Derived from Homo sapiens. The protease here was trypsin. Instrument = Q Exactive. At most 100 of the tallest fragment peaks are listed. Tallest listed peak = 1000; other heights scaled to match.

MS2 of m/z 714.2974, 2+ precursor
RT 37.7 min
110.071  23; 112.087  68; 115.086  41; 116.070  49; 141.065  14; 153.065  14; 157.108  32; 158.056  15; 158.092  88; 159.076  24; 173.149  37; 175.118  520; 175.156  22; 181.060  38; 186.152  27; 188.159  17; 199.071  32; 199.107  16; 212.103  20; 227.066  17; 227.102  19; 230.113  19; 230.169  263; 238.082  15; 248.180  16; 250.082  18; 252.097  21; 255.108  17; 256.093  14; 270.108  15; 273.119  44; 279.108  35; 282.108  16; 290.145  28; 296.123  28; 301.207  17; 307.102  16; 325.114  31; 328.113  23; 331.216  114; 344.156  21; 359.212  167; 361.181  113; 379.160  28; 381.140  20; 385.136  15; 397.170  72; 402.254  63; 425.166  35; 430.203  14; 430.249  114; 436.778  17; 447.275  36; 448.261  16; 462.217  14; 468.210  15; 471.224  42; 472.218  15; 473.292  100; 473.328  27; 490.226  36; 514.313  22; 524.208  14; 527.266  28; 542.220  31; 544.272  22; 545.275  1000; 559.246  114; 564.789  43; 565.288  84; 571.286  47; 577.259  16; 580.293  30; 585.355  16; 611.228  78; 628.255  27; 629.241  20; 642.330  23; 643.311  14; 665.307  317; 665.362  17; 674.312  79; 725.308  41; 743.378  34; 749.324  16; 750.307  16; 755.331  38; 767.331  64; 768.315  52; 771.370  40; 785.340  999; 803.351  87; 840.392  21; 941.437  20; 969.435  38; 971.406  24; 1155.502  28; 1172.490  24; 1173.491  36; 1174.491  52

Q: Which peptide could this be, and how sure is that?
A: (tmt)-EADPES(ph)EADR (near certain, 99%)

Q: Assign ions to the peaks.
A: 112.09 = immonium R-NH3, 157.11 = y1-H2O, 158.09 = y1-NH3, 175.12 = y1, 199.11 = int. PE-CO, 227.10 = int. PE, 230.17 = intact tag, 273.12 = y2-NH3, 290.15 = y2, 331.22 = a1, 344.16 = y3-NH3, 359.21 = b1, 361.18 = y3, 402.25 = a2, 430.25 = b2, 472.22 = y4-H2O, 490.23 = y4, 527.27 = b3-H2O, 545.28 = b3, 559.25 = y5-H3PO4, 642.33 = b4, 665.31 = precursor-H3PO4++, 743.38 = a5, 771.37 = b5, 785.34 = y7-H3PO4, 840.39 = b6-H3PO4, 969.44 = b7-H3PO4, 971.41 = y9-H3PO4, 1155.50 = b9-H3PO4

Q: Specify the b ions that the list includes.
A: b1, b2, b3, b4 and b5.

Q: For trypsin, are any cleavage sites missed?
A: No missed cleavages.

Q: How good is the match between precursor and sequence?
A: Theory gives m/z 714.2981; the error is then -1.0 ppm.

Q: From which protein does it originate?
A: Golgi integral membrane protein 4 (GOLIM4, O00461), residues 533 to 542.